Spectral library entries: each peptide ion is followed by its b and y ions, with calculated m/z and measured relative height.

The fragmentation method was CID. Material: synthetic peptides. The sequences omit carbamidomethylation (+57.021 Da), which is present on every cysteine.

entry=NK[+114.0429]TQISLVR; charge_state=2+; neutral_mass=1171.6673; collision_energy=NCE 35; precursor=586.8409
M/Z	I(rel)	ion
175.119	6	y1
274.187	6	y2
294.197	3	y5^2
357.188	47	b2
358.227	9	y6^2
387.271	11	y3
408.751	2	y7^2
450.251	3	b7^2
458.236	13	b3
474.303	53	y4
529.819	77	y8^2
699.378	16	b5
715.446	31	y6
786.410	5	b6
816.494	100	y7
899.495	7	b7
998.563	10	b8
1058.632	1	y8
//

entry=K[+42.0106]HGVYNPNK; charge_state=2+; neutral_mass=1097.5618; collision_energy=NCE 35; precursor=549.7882
M/Z	I(rel)	ion
261.156	3	y2
308.172	72	b2
314.166	1	b5^2
318.161	2	y5^2
358.208	26	y3
365.193	6	b3
371.188	3	b6^2
419.714	3	b7^2
464.262	28	b4
464.735	12	y8^2
472.251	13	y4
476.735	6	b8^2
627.325	13	b5
635.315	18	y5
734.383	7	y6
741.368	51	b6
791.405	100	y7
838.421	6	b7
928.464	5	y8
952.464	17	b8
//

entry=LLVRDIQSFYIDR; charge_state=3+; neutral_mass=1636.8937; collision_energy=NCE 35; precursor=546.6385
M/Z	I(rel)	ion
175.119	2	y1
227.175	12	b2
283.650	6	y4^2
290.146	6	y2
355.732	5	b6^2
357.184	12	y5^2
400.701	9	y6^2
403.230	34	y3
419.761	27	b7^2
463.277	21	b8^2
464.730	9	y7^2
482.345	2	b4
521.272	3	y8^2
536.811	35	b9^2
566.293	88	y4
597.372	5	b5
618.343	23	b10^2
656.836	7	y10^2
674.885	3	b11^2
706.370	100	y11^2
710.456	10	b6
713.362	21	y5
732.398	2	b12^2
762.912	7	y12^2
800.394	44	y6
838.515	12	b7
925.547	8	b8
928.452	3	y7
1072.615	4	b9
//

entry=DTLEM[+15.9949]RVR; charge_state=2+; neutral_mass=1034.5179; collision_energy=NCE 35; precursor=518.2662
M/Z	I(rel)	ion
175.119	4	y1
289.166	14	y4^2
460.753	100	y7^2
861.413	7	b7
//

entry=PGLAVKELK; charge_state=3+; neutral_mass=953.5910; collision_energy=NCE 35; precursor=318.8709
M/Z	I(rel)	ion
147.113	15	y1
155.081	8	b2
195.123	9	y3^2
259.171	10	y4^2
260.197	57	y2
268.166	15	b3
283.687	8	b6^2
308.705	4	y5^2
339.203	90	b4
344.224	14	y6^2
348.208	58	b7^2
389.239	22	y3
400.766	12	y7^2
404.750	16	b8^2
429.276	100	y8^2
438.271	36	b5
517.334	15	y4
566.366	5	b6
616.403	4	y5
687.440	2	y6
//

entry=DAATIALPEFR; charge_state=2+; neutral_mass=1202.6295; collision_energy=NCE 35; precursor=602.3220
M/Z	I(rel)	ion
175.119	2	y1
187.071	2	b2
258.108	7	b3
322.187	2	y2
331.187	1	y5^2
359.156	22	b4
451.230	2	y3
472.240	23	b5
473.771	5	y8^2
509.290	5	y9^2
543.277	30	b6
544.809	8	y10^2
548.283	100	y4
656.361	39	b7
661.367	45	y5
732.404	77	y6
845.488	33	y7
882.457	1	b9
946.536	9	y8
1017.573	2	y9
1029.525	3	b10
//

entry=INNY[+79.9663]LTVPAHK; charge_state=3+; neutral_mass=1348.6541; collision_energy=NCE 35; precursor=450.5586
M/Z	I(rel)	ion
147.113	5	y1
226.634	66	y4^2
228.134	16	b2
276.169	10	y5^2
284.172	27	y2
326.692	11	y6^2
342.177	4	b3
355.209	17	y3
452.262	12	y4
504.749	15	y8^2
551.330	34	y5
561.771	100	y9^2
585.207	22	b4
602.282	17	b10^2
618.792	77	y10^2
652.378	32	y6
698.291	27	b5
765.462	4	y7
799.339	56	b6
898.407	13	b7
//